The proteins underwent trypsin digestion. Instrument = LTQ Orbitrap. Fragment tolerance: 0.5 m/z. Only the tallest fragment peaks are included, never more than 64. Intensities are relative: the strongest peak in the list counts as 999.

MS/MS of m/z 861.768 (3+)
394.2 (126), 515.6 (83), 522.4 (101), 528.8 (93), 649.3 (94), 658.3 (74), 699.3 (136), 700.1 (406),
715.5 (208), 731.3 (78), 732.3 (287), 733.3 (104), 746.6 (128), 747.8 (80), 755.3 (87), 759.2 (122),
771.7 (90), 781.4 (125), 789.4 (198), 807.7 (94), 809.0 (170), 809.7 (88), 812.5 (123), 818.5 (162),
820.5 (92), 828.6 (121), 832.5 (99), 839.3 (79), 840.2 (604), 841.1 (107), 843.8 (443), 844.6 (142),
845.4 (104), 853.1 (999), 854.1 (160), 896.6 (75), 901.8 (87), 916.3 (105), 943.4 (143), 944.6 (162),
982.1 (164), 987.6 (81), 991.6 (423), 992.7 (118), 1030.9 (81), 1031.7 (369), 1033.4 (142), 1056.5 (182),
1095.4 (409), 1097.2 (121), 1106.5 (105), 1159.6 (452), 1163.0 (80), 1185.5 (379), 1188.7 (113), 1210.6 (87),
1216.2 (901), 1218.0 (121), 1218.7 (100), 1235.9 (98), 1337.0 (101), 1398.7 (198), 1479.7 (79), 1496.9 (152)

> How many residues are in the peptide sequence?
21 residues long.

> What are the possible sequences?
HGLEVIYMIEPIDEYC(+57.02)VQQLK(+6.02)
ID confidence: almost certain, 99%

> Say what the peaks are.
{"394.2": "y3", "522.4": "y4", "528.8": "b9++", "649.3": "b6", "700.1": "y11++", "781.4": "y6", "812.5": "b7", "820.5": "b14++", "901.8": "b15++", "943.4": "b8", "944.6": "y7", "982.1": "b16++", "1031.7": "b17++", "1056.5": "b9", "1095.4": "b18++", "1159.6": "b19++", "1185.5": "b10", "1216.2": "b20++", "1398.7": "y11"}

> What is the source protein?
Heat shock protein HSP 90-alpha (Hsp90aa1, P07901), residues 515 to 535.